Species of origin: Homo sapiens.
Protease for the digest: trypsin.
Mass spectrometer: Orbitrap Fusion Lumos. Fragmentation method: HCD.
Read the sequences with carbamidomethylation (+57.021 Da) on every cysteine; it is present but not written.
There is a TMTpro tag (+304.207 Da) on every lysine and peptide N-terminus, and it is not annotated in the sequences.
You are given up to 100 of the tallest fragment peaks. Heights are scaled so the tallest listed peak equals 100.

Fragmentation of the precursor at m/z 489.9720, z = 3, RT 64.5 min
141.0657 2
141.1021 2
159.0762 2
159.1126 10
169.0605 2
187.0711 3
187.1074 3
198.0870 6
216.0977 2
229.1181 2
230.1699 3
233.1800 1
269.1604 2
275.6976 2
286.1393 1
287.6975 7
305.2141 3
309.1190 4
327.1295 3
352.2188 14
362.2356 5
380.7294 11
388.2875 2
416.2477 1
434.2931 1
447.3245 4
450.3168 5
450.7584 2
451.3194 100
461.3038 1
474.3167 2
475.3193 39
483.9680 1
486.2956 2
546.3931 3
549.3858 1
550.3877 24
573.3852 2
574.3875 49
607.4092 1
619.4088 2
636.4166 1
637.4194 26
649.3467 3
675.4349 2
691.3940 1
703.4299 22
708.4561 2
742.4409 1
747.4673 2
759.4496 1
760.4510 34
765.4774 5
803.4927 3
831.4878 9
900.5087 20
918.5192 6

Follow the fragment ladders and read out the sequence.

The precursor's neutral mass is 1466.894 Da, given m/z 489.9720 and charge 3+.

Beginning at water plus a proton (19.018), read the y ions from the C-terminus:
y1 451.3194: +432.3016 = K(+304.21)
y2 550.3877: +99.0683 = V
y3 637.4194: +87.0317 = S
y4 708.4561: +71.0367 = A
y5 765.4774: +57.0213 = G
Delta mass, final y ion to intact peptide (MH+): 702.42 = an open gap

b ladder (N-terminus first), start = proton (1.007):
b1 362.2356: +361.2283 = G with the terminal +304.21
b2 475.3193: +113.0837 = L/I
b3 574.3875: +99.0682 = V
b4 703.4299: +129.0424 = E
b5 760.4510: +57.0211 = G
b6 831.4878: +71.0368 = A
b7 918.5192: +87.0314 = S
From the final b ion to the whole peptide (MH+ minus water): 531.37 = tentatively K(+304.21) + V, order unknown

The peptide matched here is GLVEGASVK; its mass is calculated as 1466.895 Da. The ladders do not distinguish L from I.

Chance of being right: 0.99
Marked peaks: y1+ +K (451.32); y2+ +V (550.39); y2++ (275.70); y3+ +S (637.42); y4+ +A (708.46); y5+ +G (765.48); b1+ +G (362.24); b2+ +L (475.32); b3+ +V (574.39); b4+ +E (703.43); b5+ +G (760.45); b6+ +A (831.49); b7+ +S (918.52); y1-NH3+ (434.29); y3-H2O+ (619.41); y5-H2O+ (747.47); b5-H2O+ (742.44); b7-H2O+ (900.51); a2+ (447.32); a3+ (546.39); a4+ (675.43); a6+ (803.49); prec-H2O+++ (483.97); internal AS-H2O (141.07); internal AS (159.08); internal SV-CO (159.11); internal EG-H2O (169.06); internal EG (187.07); internal SV (187.11); internal GAS-H2O (198.09); internal GAS (216.10); internal VE (229.12); internal VEG (286.14); whole tag (305.21)